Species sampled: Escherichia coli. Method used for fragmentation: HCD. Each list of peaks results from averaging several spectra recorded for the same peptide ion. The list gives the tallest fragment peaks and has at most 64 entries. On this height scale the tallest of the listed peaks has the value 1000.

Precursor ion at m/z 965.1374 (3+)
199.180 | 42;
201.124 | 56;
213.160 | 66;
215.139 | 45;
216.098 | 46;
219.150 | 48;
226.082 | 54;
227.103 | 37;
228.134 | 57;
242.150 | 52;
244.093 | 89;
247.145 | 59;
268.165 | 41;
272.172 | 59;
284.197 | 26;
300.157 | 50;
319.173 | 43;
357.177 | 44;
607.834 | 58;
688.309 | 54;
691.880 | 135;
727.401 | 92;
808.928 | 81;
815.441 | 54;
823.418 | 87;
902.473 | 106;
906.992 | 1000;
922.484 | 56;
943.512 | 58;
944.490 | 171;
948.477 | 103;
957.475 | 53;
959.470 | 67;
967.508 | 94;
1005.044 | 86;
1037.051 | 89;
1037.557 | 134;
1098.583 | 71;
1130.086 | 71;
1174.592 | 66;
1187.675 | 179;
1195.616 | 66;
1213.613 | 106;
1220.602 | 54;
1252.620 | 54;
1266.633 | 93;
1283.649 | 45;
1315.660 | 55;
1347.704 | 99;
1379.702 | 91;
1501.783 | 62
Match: ENFDEWM[+15.9949]IPVYAPAPFIPVRGEGSR, 0.90
Modifications: oxidation on M7; Molecular formula: C133H193N33O38S; Explained intensity: 44%; Bond coverage: 9 of 24; Protein: Succinylornithine transaminase (astC, P77581)
Fragment annotation: y3 at 319.173, y11 2+ at 607.834, y13 2+ at 691.880, y14 2+ at 727.401, y15 2+ at 808.928, y17 2+ at 906.992, y19 2+ at 1037.051, y20 2+ at 1130.086, b2 at 244.093, y19-CH4SO 2+ at 1005.044, b2-H2O at 226.082, a2 at 216.098, precursor-NH3 3+ at 959.470, y19 2+ iso1 at 1037.557